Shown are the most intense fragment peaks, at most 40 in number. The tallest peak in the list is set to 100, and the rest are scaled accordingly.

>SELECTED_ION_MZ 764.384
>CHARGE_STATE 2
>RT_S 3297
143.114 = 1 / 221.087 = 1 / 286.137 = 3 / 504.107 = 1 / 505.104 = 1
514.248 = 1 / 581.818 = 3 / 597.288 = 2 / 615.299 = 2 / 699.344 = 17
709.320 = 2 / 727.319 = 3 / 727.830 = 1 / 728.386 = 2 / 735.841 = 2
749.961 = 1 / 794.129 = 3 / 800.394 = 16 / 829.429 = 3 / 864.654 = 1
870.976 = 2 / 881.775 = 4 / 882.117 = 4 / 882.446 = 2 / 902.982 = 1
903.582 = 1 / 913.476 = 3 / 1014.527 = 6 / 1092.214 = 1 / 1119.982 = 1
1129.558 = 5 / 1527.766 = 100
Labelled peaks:
ion	m/z
y7	699.344
y8	800.394
y9	913.476
y10	1014.527
y11	1129.558
b3	286.137
b5	514.248
b6	615.299
b7	728.386
b8	829.429
b6-H2O	597.288
precursor	1527.766
Candidates:
#1 GIDLDTITPTGPN[Deamidated]GR | 70%
#2 none of these | 30%

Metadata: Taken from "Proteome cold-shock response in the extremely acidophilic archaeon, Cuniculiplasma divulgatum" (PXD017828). The sample derives from Cuniculiplasma divulgatum. Sample details: strain: S5 (JCM 30642T); material: cells; medium: modified DSMZ medium 88. Protease: trypsin.